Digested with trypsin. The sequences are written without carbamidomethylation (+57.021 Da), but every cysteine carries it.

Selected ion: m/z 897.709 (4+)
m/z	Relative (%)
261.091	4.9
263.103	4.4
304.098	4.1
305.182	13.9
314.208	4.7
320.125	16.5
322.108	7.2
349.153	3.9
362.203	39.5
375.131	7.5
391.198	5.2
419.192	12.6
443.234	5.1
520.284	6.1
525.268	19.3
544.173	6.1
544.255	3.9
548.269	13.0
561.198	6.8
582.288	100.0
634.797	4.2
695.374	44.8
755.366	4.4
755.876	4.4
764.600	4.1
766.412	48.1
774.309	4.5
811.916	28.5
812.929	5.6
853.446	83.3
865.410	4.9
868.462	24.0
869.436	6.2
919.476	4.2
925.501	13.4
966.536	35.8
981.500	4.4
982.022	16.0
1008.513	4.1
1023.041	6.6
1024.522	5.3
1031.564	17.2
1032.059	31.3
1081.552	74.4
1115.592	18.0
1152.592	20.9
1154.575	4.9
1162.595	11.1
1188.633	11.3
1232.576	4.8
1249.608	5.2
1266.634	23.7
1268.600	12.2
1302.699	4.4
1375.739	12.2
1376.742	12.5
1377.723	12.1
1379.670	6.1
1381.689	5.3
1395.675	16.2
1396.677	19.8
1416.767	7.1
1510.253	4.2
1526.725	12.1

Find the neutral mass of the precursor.
Evaluating 4 × (m/z − 1.00728) gives 3586.807 Da.

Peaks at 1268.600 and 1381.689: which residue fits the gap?
The interval measures 113.089 and matches leucine or isoleucine (L/I), residue mass 113.084.

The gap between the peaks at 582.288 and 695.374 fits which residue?
A difference of 113.086 is observed; it matches leucine or isoleucine (L/I), residue mass 113.084.

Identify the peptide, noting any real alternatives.
IISM[Oxidation]SPPSSGGTHLIQILNVMENADLSALGYGASK - 99%

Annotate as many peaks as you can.
  305.182 y3
  362.203 y4
  525.268 y5
  582.288 y6
  695.374 y7
  766.412 y8
  853.446 y9
  966.536 y10
  1081.552 y11
  1152.592 y12
  1266.634 y13
  1395.675 y14
  1526.725 y15
  869.436 y34^4
  314.208 b3
  548.269 b5
  1268.600 b13
  634.797 b13^2
  1381.689 b14
  811.916 b16^2
  868.462 b17^2
  982.022 b19^2
  1031.564 b20^2
  1249.608 y13-NH3
  443.234 b4-H2O
  1023.041 b20-NH3^2
  520.284 a5
  261.091 internal ME
  304.098 internal SM[Oxidation]S-H2O
  322.108 internal SM[Oxidation]S
  349.153 internal GYGA
  375.131 internal MEN
  391.198 internal LGYG
  1032.059 b20^2 M+1
  1396.677 y14 M+1